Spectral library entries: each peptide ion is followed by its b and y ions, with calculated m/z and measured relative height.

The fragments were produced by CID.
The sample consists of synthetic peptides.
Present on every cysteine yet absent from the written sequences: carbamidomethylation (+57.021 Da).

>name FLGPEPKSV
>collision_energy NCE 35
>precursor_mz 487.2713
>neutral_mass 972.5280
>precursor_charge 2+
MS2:
{205.118, 37} y(2)
{261.160, 303} b(2)
{280.158, 2} y(5)(2+)
{318.181, 131} b(3)
{328.684, 40} y(6)(2+)
{333.213, 12} y(3)
{357.195, 123} y(7)(2+)
{385.216, 9} b(7)(2+)
{413.737, 68} y(8)(2+)
{415.234, 33} b(4)
{428.732, 199} b(8)(2+)
{430.266, 221} y(4)
{544.277, 119} b(5)
{559.309, 14} y(5)
{641.329, 9} b(6)
{656.361, 199} y(6)
{713.383, 999} y(7)
{769.424, 74} b(7)
{826.467, 19} y(8)
{856.456, 57} b(8)
$$$$

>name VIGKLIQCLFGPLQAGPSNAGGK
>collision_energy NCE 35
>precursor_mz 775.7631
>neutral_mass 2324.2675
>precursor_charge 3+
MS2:
{261.156, 19} y(3)
{270.181, 1} b(3)
{332.193, 9} y(4)
{379.693, 6} y(9)(2+)
{398.276, 12} b(4)
{443.723, 20} y(10)(2+)
{446.236, 23} y(5)
{456.770, 31} b(8)(2+)
{500.265, 45} y(11)(2+)
{511.360, 7} b(5)
{513.312, 54} b(9)(2+)
{533.268, 8} y(6)
{548.791, 340} y(12)(2+)
{577.302, 269} y(13)(2+)
{586.847, 45} b(10)(2+)
{615.357, 73} b(11)(2+)
{624.444, 46} b(6)
{630.321, 299} y(7)
{650.836, 61} y(14)(2+)
{663.884, 30} b(12)(2+)
{687.342, 844} y(8)
{707.378, 39} y(15)(2+)
{720.426, 64} b(13)(2+)
{752.503, 45} b(7)
{758.379, 415} y(9)
{784.455, 48} b(14)(2+)
{787.393, 11} y(16)(2+)
{819.974, 999} b(15)(2+)
{848.484, 305} b(16)(2+)
{851.422, 17} y(17)(2+)
{886.438, 136} y(10)
{907.965, 18} y(18)(2+)
{912.534, 26} b(8)
{940.527, 42} b(18)(2+)
{964.507, 10} y(19)(2+)
{997.548, 58} b(19)(2+)
{999.522, 8} y(11)
{1025.618, 91} b(9)
{1028.554, 12} y(20)(2+)
{1033.067, 103} b(20)(2+)
{1057.065, 11} y(21)(2+)
{1061.578, 35} b(21)(2+)
{1090.088, 41} b(22)(2+)
{1096.575, 61} y(12)
{1113.607, 1} y(22)(2+)
{1153.596, 143} y(13)
{1172.686, 237} b(10)
{1229.708, 170} b(11)
{1300.664, 18} y(14)
{1326.760, 1} b(12)
{1413.749, 1} y(15)
{1439.844, 21} b(13)
{1567.903, 2} b(14)
{1638.940, 1} b(15)
$$$$

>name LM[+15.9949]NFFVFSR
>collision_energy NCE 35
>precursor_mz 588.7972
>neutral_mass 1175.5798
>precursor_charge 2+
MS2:
{175.119, 17} y(1)
{261.127, 141} b(2)
{262.151, 128} y(2)
{328.182, 5} y(5)(2+)
{375.170, 88} b(3)
{401.716, 1} y(6)(2+)
{409.219, 442} y(3)
{508.288, 270} y(4)
{522.238, 227} b(4)
{532.255, 192} y(8)(2+)
{655.356, 566} y(5)
{669.307, 78} b(5)
{768.375, 120} b(6)
{802.425, 186} y(6)
{915.443, 47} b(7)
{916.468, 999} y(7)
{1002.475, 17} b(8)
{1063.503, 22} y(8)
$$$$

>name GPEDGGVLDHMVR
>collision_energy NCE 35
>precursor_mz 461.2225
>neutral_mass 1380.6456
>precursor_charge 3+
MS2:
{155.081, 110} b(2)
{175.119, 32} y(1)
{203.118, 2} y(3)(2+)
{271.647, 63} y(4)(2+)
{274.187, 20} y(2)
{284.124, 91} b(3)
{329.160, 52} y(5)(2+)
{385.703, 161} y(6)(2+)
{399.151, 96} b(4)
{405.228, 48} y(3)
{435.237, 52} y(7)(2+)
{463.747, 8} y(8)(2+)
{489.220, 11} b(10)(2+)
{492.258, 536} y(9)(2+)
{542.287, 62} y(4)
{549.772, 955} y(10)(2+)
{554.740, 8} b(11)(2+)
{604.274, 12} b(12)(2+)
{612.262, 22} b(7)
{614.293, 999} y(11)(2+)
{657.314, 60} y(5)
{662.819, 31} y(12)(2+)
{725.346, 4} b(8)
{770.398, 49} y(6)
{840.373, 7} b(9)
{869.466, 2} y(7)
{926.488, 1} y(8)
{977.432, 1} b(10)
$$$$

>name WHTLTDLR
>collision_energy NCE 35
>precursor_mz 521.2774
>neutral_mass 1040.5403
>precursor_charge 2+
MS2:
{175.119, 26} y(1)
{288.203, 999} y(2)
{309.184, 1} y(5)(2+)
{320.166, 1} b(5)(2+)
{324.146, 498} b(2)
{377.680, 1} b(6)(2+)
{403.230, 15} y(3)
{425.193, 59} b(3)
{428.238, 96} y(7)(2+)
{434.222, 3} b(7)(2+)
{504.278, 126} y(4)
{538.277, 15} b(4)
{617.362, 92} y(5)
{639.325, 8} b(5)
{718.409, 613} y(6)
{754.352, 603} b(6)
{855.468, 15} y(7)
{867.436, 7} b(7)
$$$$

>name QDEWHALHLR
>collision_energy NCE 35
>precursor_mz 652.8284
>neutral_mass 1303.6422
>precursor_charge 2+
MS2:
{244.093, 68} b(2)
{288.203, 329} y(2)
{305.195, 22} y(5)(2+)
{373.135, 356} b(3)
{384.159, 29} b(6)(2+)
{425.262, 723} y(3)
{440.701, 36} b(7)(2+)
{466.764, 268} y(7)(2+)
{509.230, 67} b(8)(2+)
{531.286, 999} y(8)(2+)
{538.346, 642} y(4)
{559.215, 674} b(4)
{565.773, 128} b(9)(2+)
{588.799, 181} y(9)(2+)
{609.383, 953} y(5)
{696.274, 252} b(5)
{746.442, 756} y(6)
{767.311, 111} b(6)
{880.395, 327} b(7)
{932.521, 429} y(7)
{1017.454, 164} b(8)
{1061.564, 260} y(8)
{1130.538, 237} b(9)
{1176.591, 50} y(9)
$$$$

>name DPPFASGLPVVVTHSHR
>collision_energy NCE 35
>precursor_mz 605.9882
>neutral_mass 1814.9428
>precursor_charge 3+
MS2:
{175.119, 2} y(1)
{200.109, 1} y(3)(2+)
{213.087, 37} b(2)
{268.638, 2} y(4)(2+)
{310.140, 24} b(3)
{312.178, 5} y(2)
{319.162, 3} y(5)(2+)
{368.696, 5} y(6)(2+)
{399.210, 12} y(3)
{418.230, 9} y(7)(2+)
{457.208, 36} b(4)
{467.764, 4} y(8)(2+)
{516.291, 61} y(9)(2+)
{528.245, 51} b(5)
{572.833, 20} y(10)(2+)
{601.344, 1} y(11)(2+)
{615.277, 17} b(6)
{637.316, 20} y(5)
{644.860, 93} y(12)(2+)
{672.299, 8} b(7)
{680.378, 184} y(13)(2+)
{709.377, 9} b(14)(2+)
{736.385, 17} y(6)
{753.912, 146} y(14)(2+)
{785.383, 27} b(8)
{802.439, 999} y(15)(2+)
{821.423, 7} b(16)(2+)
{835.453, 15} y(7)
{882.436, 4} b(9)
{934.522, 4} y(8)
{981.504, 4} b(10)
{1031.574, 18} y(9)
{1080.572, 2} b(11)
{1144.659, 1} y(10)
{1179.641, 1} b(12)
{1201.680, 1} y(11)
{1280.688, 1} b(13)
{1288.712, 1} y(12)
{1359.749, 1} y(13)
$$$$